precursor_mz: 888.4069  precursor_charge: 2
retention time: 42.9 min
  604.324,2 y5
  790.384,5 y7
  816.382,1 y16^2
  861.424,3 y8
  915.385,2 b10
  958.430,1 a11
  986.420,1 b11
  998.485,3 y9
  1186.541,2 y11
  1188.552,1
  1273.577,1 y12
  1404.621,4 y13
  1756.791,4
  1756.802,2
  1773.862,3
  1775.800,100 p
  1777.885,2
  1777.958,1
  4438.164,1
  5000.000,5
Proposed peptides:
1. SGGGIMSGMHAGEGLVC[Carbamidomethyl]R: strong, 90%
PTMs: carbamidomethylation on C17
Explained intensity: 86%
Protein: Altered inheritance of mitochondria protein 24, mitochondrial (XAT740_LOCUS58021, A0A816FY83)
Location: 192-209
Precursor neutral mass: 1774.799 Da
Residues the ladder does not order: S1-G2, G3-I5, G8-M9, G12-E13, G14-R18

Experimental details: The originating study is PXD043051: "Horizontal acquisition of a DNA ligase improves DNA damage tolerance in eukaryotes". The biological source of the sample is Adineta vaga. Recorded for this sample: material: whole animal soluble protein extract. Protein cleavage by trypsin. Mass spectrometer used: timsTOF Pro.